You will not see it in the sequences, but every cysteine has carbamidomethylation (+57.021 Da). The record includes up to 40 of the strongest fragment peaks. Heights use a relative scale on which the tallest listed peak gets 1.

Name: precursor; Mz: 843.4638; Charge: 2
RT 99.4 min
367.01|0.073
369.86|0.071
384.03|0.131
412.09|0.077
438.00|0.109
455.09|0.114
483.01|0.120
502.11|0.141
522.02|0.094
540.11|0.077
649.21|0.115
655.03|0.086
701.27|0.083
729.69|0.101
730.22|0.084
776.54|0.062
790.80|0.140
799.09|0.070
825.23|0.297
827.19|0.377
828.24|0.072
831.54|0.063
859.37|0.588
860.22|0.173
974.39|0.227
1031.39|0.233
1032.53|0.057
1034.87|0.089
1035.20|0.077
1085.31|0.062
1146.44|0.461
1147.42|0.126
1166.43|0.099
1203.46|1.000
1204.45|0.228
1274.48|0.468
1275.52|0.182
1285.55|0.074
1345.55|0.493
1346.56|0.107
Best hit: VGAIAAGN[Deamidated]GDPLFTIIR
Confidence: low, 50%
Lower-ranked matches: VGAIAAGN[Deamidated]GDPLFTLIR - low, 50%
Peak identities (top candidate): {"384.03": "a5 or y3-NH3", "412.09": "b5", "455.09": "a6", "483.01": "b6", "502.11": "y4", "522.02": "b7-H2O", "540.11": "b7", "649.21": "y5", "655.03": "b8", "729.69": "y14 2+", "827.19": "b10", "828.24": "b10 13C", "859.37": "y7", "860.22": "y7 13C", "974.39": "y8", "1031.39": "y9", "1032.53": "y9 13C", "1146.44": "y10", "1147.42": "y10 13C", "1166.43": "b13-H2O", "1203.46": "y11", "1204.45": "y11 13C", "1274.48": "y12", "1275.52": "y12 13C", "1285.55": "b14", "1345.55": "y13", "1346.56": "y13 13C"}

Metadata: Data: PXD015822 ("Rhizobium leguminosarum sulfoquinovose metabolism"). Taxonomy: Rhizobium cf. leguminosarum. Conditions of this sample: material: whole cell lysate; treatment: sulfoquinovose. Proteins were subjected to digestion with trypsin. The measurements used LTQ Orbitrap Elite as the mass spectrometer and CID for fragmentation. MS2 resolution: low (0.5 m/z tolerance).